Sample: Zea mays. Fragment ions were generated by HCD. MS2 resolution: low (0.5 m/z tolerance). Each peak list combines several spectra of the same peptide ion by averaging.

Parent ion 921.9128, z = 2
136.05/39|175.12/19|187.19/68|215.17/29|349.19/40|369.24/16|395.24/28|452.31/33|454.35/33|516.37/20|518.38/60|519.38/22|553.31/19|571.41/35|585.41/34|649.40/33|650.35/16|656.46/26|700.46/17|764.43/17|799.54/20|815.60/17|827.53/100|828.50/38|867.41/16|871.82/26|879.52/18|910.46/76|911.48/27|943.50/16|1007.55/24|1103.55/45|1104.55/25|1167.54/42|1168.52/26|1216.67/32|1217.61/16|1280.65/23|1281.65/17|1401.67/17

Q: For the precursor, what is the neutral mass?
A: The m/z less the proton mass (1.00728), all multiplied by 2, is 1841.811 Da.

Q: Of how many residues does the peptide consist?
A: 15 residues.

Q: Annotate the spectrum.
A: 175.12 -> y1, 518.38 -> y4, 649.40 -> y5, 764.43 -> y6, 879.52 -> y7, 1007.55 -> y8, 1167.54 -> y9, 1280.65 -> y10, 871.82 -> y14++, 215.17 -> b2, 187.19 -> a2, 136.05 -> immonium Y, 519.38 -> y4 isotope, 650.35 -> y5 isotope, 1168.52 -> y9 isotope, 1281.65 -> y10 isotope

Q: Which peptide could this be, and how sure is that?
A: {"TIYGQLC[+57.0215]QDDMPM[+15.9949]VR": "good"}

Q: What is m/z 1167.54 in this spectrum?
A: The peak at m/z 1167.54 is assigned to y9, which represents the last 9 residues (CQDDMPMVR), charge 1+.

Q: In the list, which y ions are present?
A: y1, y4, y5, y6, y7, y8, y9, y10 and y14.

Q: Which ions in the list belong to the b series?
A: b2.